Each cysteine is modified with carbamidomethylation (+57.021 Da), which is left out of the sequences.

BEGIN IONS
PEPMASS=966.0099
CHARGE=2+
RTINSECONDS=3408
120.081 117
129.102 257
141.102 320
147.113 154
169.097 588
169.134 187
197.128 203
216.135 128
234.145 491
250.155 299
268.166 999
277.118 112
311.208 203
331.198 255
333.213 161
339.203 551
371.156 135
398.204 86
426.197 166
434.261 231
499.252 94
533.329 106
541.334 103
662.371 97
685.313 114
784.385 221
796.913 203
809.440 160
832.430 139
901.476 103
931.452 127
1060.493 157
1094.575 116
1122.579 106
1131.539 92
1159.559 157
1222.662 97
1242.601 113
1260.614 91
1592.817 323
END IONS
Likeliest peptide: APVAPSADKDAVFEVTVSK
Certainty: firm, 99%
Mods: none
Elemental formula: C86H139N21O29
Share of listed intensity explained: 79%
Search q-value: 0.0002
Observed mass: 1930.005 Da
Ions assigned: 147.113 -> y1, 234.145 -> y2, 333.213 -> y3, 434.261 -> y4, 533.329 -> y5, 662.371 -> y6, 809.440 -> y7, 1094.575 -> y10, 1222.662 -> y11, 1592.817 -> y15, 796.913 -> y15^2, 832.430 -> y16^2, 169.097 -> b2, 268.166 -> b3, 339.203 -> b4, 1122.579 -> b12, 129.102 -> y1-H2O, 216.135 -> y2-H2O, 250.155 -> b3-H2O, 141.102 -> a2, 311.208 -> a4, 169.134 -> PV-CO internal, 197.128 -> PV internal, 277.118 -> FE internal, 371.156 -> PSAD internal, 499.252 -> PSADK internal, 120.081 -> imm F

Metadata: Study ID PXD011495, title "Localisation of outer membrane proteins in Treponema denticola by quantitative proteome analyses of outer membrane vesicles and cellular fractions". Organism of origin: Treponema denticola ATCC 35405. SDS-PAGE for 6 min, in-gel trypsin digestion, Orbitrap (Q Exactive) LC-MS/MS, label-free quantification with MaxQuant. Sample details: strain: ATCC 35405. Enzyme: trypsin. The peptides were measured on Q Exactive.